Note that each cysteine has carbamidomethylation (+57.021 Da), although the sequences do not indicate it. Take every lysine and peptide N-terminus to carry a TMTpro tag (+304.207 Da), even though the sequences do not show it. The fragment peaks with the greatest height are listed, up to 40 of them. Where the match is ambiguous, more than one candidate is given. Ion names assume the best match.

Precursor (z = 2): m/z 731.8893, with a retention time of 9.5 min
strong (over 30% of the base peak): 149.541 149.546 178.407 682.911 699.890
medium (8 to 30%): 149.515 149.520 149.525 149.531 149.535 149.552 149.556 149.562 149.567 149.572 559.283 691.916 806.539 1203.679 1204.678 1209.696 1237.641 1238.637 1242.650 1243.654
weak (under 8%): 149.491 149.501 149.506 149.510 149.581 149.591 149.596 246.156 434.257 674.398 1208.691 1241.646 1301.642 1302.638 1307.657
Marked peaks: p-CH4SO^2 (699.890); b_1 (434.257)
Best hit: ESM(+15.99)TNEK
Estimated confidence: 0.60
Observed mass: 1461.764 Da

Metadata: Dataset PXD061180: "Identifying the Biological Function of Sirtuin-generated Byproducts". The sample was sourced from Homo sapiens. Recorded for this sample: strain: HCT116; material: cell lysate; extract: soluble fraction after 48-58 °C heat gradient; multiplexed treatments: water control, O-acetyl-ADP-ribose, ADP-ribose, nicotinamide, NAD, AMP (1 mM each). Digestion of the proteins employed trypsin. How were the spectra acquired? On Orbitrap Fusion Lumos, using HCD.